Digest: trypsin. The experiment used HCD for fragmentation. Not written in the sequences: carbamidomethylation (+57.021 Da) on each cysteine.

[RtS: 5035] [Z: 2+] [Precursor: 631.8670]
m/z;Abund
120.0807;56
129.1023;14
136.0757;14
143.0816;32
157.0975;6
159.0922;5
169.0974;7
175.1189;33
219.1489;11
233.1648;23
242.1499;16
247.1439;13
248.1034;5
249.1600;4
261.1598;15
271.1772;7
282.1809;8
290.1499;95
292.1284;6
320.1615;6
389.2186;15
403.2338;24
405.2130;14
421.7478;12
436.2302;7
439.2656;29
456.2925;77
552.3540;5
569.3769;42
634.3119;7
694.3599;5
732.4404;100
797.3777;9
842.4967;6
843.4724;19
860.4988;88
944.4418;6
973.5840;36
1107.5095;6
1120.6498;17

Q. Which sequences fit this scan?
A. [+43.0058]-VFLQYLPAIR, probability 0.99

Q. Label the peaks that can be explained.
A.
175.12,y_1
456.29,y_4
569.38,y_5
732.44,y_6
860.50,y_7
973.58,y_8
1120.65,y_9
143.08,b_1
290.15,b_2
403.23,b_3
694.36,b_5
271.18,y_2-NH3
439.27,y_4-NH3
552.35,y_5-NH3
843.47,y_7-NH3
169.10,int. PA
233.16,int. FL-CO
242.15,int. LQ
261.16,int. FL
282.18,int. LPA
292.13,int. QY
389.22,int. FLQ
405.21,int. LQY
120.08,imm(F)
136.08,imm(Y)